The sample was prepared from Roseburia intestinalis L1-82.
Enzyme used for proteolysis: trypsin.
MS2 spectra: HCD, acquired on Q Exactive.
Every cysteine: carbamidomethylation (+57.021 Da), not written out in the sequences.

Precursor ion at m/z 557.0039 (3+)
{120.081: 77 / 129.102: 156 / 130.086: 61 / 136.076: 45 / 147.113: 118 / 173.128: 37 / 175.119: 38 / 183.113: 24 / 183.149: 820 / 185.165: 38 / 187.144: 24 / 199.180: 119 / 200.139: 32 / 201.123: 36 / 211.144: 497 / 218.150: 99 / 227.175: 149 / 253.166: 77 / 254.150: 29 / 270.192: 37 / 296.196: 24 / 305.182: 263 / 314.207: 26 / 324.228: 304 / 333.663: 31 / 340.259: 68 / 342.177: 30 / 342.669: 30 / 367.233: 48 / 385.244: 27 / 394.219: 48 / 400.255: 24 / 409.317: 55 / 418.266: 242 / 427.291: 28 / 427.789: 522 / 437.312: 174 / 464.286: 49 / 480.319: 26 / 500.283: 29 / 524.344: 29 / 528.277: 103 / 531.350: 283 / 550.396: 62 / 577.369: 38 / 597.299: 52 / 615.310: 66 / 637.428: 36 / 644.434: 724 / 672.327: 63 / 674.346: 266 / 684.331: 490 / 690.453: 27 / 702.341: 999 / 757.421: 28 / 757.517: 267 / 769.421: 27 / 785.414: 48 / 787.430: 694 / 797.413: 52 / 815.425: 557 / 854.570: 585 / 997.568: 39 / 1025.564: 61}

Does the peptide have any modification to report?
No.

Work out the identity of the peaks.
- y1-H2O+, 129.102
- y1-NH3+, 130.086
- y1+, 147.113
- IP-CO internal, 183.149
- II-CO internal, 199.180
- y2-H2O+, 200.139
- y2-NH3+, 201.123
- IP internal, 211.144
- y2+, 218.150
- II internal, 227.175
- b2-NH3+, 253.166
- b2+, 270.192
- y3+, 305.182
- y6-NH3++, 314.207
- IPI internal, 324.228
- III internal, 340.259
- b6-H2O++, 342.669
- ILSA internal, 385.244
- y4-H2O+, 400.255
- y4+, 418.266
- IILS internal, 427.291
- y8++, 427.789
- IPII internal, 437.312
- a4+, 500.283
- b4+, 528.277
- y5+, 531.350
- PIIIL internal, 550.396
- b5-H2O+, 597.299
- b5+, 615.310
- PIIILS internal, 637.428
- y6+, 644.434
- a6+, 674.346
- b6-H2O+, 684.331
- b6+, 702.341
- y7+, 757.517
- a7+, 787.430
- b7-H2O+, 797.413
- b7+, 815.425
- y8+, 854.570
- a9+, 997.568
- b9+, 1025.564

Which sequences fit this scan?
IREESSIPIIILSAK
Probability correct: 0.99

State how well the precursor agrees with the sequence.
Calculated m/z 557.0013 implies an error of +4.6 ppm.